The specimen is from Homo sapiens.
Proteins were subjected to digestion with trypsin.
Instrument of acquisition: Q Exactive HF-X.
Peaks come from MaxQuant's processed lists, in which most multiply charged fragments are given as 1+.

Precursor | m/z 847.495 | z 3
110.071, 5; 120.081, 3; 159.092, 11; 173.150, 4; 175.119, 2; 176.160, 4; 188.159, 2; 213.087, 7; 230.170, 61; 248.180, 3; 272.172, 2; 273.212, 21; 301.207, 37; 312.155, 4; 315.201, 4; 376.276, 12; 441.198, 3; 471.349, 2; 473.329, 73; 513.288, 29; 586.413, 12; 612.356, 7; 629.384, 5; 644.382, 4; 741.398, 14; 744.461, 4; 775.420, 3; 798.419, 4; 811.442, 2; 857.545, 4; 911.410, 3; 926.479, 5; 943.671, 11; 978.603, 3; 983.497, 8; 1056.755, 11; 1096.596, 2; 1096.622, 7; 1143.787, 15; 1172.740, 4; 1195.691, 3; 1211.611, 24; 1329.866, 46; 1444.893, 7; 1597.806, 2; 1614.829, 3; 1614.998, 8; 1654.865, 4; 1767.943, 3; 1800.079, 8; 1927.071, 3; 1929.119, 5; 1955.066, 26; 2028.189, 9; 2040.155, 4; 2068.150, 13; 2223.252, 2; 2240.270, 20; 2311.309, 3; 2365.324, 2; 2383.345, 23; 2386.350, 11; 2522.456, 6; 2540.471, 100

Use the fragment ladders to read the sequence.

A neutral mass of 2539.463 Da follows from the precursor at m/z 847.495 with charge 3+.

From a start of water plus a proton (19.018), the y ions read from the C-terminal end:
y1 376.276: +357.258 = K(+229.16)
y2 473.329: +97.053 = P
y3 586.413: +113.084 = L/I
y4 943.671: +357.258 = K(+229.16)
y5 1056.755: +113.084 = L/I
y6 1143.787: +87.032 = S
y7 1329.866: +186.079 = W
y8 1444.893: +115.027 = D
y10 1614.998: +170.105 = maybe A + V, or G + L/I; order not shown
y12 1800.079: +185.081 = maybe A + N, or G + Q; order not shown
y13 1929.119: +129.040 = E
y14 2028.189: +99.070 = V
y16 2240.270: +212.081 = maybe D + P; order not shown
Interval from the last y ion to the full peptide (MH+): 300.20 = A with the terminal +229.16

b ions in order from the N-terminus, measured from a proton (1.007):
b1 301.207: +300.200 = A with the terminal +229.16
b3 513.288: +212.081 = maybe D + P; order not shown
b4 612.356: +99.068 = V
b5 741.398: +129.042 = E
b6 798.419: +57.021 = G
b7 926.479: +128.060 = Q
b8 983.497: +57.018 = G
b10 1211.611: +228.114 = maybe D + L/I, or E + V; order not shown
b 1597.806: +386.195 = an unread stretch
b 1955.066: +357.260 = K(+229.16)
b 2068.150: +113.084 = L/I
Going from the last b ion to the whole peptide (MH+ minus water): 454.31 = maybe K(+229.16) + P; order not shown

Joining the ladders at b 983.497 and y 1444.893: 113.09 = L/I

Combined: (tmt)-A[gap 212.081]VEGQGLDWSLK(tmt)LPK(tmt). These steps give only the mass of each gap. Mass does not tell L from I, so L stands for either.

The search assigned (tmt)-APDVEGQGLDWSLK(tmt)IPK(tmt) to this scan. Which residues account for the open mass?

The gap of 212.081 is PD, calculated 212.080.
Whole peptide: calculated 2539.462 Da, measured 2539.463.

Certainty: confident, 99%
Ion assignments:
2540.471	prec
473.329	y2
230.170	cleaved tag
1329.866	y7
301.207	b1
513.288	b3
1955.066	b14
1211.611	b10
273.212	a1
2240.270	y16
1143.787	y6
741.398	b5
2068.150	b15
376.276	y1
586.413	y3
943.671	y4
159.092	imm(W)
1056.755	y5
2028.189	y14
1800.079	y12
983.497	b8
1614.998	y10
612.356	b4
1444.893	y8
213.087	internal PD
926.479	b7
1929.119	y13
312.155	internal PDV
798.419	b6
744.461	internal WSLK(tmt)
2040.155	a15
1927.071	a14
441.198	internal PDVE
471.349	internal LK(tmt)
1597.806	b13
2223.252	y16-NH3